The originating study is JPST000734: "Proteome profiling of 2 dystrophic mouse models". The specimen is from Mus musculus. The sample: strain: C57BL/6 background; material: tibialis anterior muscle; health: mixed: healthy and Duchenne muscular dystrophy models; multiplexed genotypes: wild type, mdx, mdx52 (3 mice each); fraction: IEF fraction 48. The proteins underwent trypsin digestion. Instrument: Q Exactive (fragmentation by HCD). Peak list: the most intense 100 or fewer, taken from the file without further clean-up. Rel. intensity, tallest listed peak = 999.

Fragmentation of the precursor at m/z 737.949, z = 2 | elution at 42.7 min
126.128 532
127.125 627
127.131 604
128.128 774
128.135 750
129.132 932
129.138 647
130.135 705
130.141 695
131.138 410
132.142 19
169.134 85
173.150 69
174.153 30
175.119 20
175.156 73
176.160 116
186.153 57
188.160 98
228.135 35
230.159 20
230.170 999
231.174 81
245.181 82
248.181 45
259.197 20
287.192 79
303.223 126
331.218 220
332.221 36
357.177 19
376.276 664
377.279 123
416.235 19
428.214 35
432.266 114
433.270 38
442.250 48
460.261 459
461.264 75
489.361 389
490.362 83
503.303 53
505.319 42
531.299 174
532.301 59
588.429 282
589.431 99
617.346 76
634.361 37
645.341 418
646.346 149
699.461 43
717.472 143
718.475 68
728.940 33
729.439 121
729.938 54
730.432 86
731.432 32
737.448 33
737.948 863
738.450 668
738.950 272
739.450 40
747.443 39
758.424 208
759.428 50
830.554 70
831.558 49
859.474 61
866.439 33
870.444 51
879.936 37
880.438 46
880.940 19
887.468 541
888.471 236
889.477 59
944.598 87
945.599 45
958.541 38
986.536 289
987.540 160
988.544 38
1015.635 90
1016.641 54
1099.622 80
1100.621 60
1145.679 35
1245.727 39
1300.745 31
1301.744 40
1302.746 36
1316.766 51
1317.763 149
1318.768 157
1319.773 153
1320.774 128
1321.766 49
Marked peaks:
y1 +K(tmt)	376.276
y2 +L	489.361
y3 +V	588.429
y4 +E	717.472
y5 +L	830.554
y6 +N	944.598
y7 +A	1015.635
b1 +(tmt)-T	331.218
b2 +E	460.261
b3 +A	531.299
b4 +N	645.341
b5 +L	758.424
b6 +E	887.468
b7 +V	986.536
b8 +L	1099.622
y4-H2O	699.461
b2-H2O	442.250
b6-NH3	870.444
a1	303.223
a2	432.266
a3	503.303
a4	617.346
a5	730.432
a6	859.474
a7	958.541
parent-H2O(2+)	728.940
parent-NH3(2+)	729.439
parent(2+)	737.948
int NL	228.135
int NLE	357.177
int EANL	428.214
intact tag	230.170
reporter	126.128
reporter	127.125
reporter	127.131
reporter	128.128
reporter	128.135
reporter	129.132
reporter	129.138
reporter	130.135
reporter	130.141
reporter	131.138
reporter isotope	132.142
intact tag isotope	231.174
b1 isotope	332.221
y1 isotope	377.279
a2 isotope	433.270
b2 isotope	461.264
y2 isotope	490.362
b3 isotope	532.301
y3 isotope	589.431
b4 isotope	646.346
y4 isotope	718.475
parent-NH3(2+) isotope	729.938
a5 isotope	731.432
parent(2+) isotope	738.450
parent(2+) 2nd isotope	738.950
parent(2+) 3rd isotope	739.450
b5 isotope	759.428
y5 isotope	831.558
b6 isotope	888.471
b6 2nd isotope	889.477
y6 isotope	945.599
b7 isotope	987.540
b7 2nd isotope	988.544
y7 isotope	1016.641
b8 isotope	1100.621
Top hit: (tmt)-TEANLEVLK(tmt)
Confidence in the match: very strong, 99%
Runners-up: none
Modifications: a TMT 6/10/11-plex tag on the N-terminus and a TMT 6/10/11-plex tag on K9; Formula: C60[13C]8H117N13[15N]2O20; Monoisotopic mass: 1473.8808 Da; Source protein: Deoxyribonuclease TATDN1 (Tatdn1, Q6P8M1); Residues: 202-210; Organism: Mus musculus; Measured neutral mass: 1473.883 Da; Order not shown by the fragments: none